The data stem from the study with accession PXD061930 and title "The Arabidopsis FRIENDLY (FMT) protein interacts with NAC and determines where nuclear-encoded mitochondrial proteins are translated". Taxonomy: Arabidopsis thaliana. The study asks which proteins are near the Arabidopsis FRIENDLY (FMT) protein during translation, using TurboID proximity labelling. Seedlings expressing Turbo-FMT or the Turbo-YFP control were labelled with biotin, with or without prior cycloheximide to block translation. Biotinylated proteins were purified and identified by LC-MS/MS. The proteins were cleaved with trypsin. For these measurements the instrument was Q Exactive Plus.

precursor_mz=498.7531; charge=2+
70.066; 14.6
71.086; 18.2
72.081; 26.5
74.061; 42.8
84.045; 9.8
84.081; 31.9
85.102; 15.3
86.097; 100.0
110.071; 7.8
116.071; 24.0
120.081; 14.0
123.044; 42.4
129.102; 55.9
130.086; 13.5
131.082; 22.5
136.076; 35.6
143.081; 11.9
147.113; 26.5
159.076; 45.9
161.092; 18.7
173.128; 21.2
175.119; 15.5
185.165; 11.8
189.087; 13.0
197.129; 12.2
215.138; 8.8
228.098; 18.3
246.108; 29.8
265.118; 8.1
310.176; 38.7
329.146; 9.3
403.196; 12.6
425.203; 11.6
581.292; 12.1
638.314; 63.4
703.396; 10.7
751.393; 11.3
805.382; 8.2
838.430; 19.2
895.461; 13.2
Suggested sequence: TGSLGGVDYK [99%]
Modified residues: none | Molecular formula: C43H69N11O16 | Intensity explained: 66% | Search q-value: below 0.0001 | Source protein: Cytosolic sulfotransferase 9 (STO9, Q9FX55) | Neutral mass: 995.492 Da | Residues the ladder does not order: T1-G2, G6-V7
Peak labels: 147.11 (y1) | 310.18 (y2) | 425.20 (y3) | 581.29 (y5) | 638.31 (y6) | 751.39 (y7) | 838.43 (y8) | 159.08 (b2) | 246.11 (b3) | 129.10 (y1-H2O) | 130.09 (y1-NH3) | 228.10 (b3-H2O) | 74.06 (a1) | 131.08 (a2) | 329.15 (int. GGVD) | 72.08 (imm(V)) | 84.08 (imm(K-NH3)) | 86.10 (imm(L/I)) | 136.08 (imm(Y))